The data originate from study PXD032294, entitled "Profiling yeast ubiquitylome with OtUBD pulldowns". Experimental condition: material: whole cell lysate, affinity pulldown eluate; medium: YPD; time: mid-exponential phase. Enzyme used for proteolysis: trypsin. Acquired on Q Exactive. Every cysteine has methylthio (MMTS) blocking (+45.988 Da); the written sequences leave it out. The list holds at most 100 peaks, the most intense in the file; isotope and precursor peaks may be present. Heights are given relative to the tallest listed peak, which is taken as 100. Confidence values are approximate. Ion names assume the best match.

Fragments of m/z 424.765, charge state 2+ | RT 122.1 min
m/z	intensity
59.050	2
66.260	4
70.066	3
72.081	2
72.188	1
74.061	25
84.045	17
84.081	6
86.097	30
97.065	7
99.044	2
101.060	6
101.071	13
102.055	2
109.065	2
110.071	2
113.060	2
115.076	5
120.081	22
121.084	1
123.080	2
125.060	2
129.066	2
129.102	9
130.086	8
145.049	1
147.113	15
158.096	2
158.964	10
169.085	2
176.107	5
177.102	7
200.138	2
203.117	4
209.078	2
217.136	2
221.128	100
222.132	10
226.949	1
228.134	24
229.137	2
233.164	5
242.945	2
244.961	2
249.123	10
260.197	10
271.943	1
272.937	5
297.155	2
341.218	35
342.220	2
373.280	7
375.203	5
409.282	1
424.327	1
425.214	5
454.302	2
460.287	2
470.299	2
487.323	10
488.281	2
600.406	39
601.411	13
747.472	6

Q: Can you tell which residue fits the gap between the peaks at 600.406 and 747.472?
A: The residue matching the gap of 147.066 is phenylalanine (F), residue mass 147.068.

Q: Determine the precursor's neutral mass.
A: First m/z − 1.00728, then × 2: 847.515 Da.

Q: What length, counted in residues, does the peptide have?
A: The peptide has 7 residues.

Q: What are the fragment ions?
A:
147.11 → y1
260.20 → y2
373.28 → y3
487.32 → y4
600.41 → y5
747.47 → y6
249.12 → b2
129.10 → y1-H2O
130.09 → y1-NH3
470.30 → y4-NH3
74.06 → a1
221.13 → a2
200.14 → int(LN-CO)
228.13 → int(LN)
341.22 → int(LNL)
375.20 → int(FLN)
454.30 → int(LNLI)
84.08 → K-NH3 immonium
86.10 → L/I immonium
120.08 → F immonium
121.08 → F immonium iso1
222.13 → a2 iso1
229.14 → int(LN) iso1
342.22 → int(LNL) iso1
601.41 → y5 iso1

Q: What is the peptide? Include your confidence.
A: TFLNLIK
Probability correct: 0.99
Also possible: none

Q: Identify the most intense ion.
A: m/z 221.128, ion a2, the first 2 residues (TF), charge 1+, minus CO.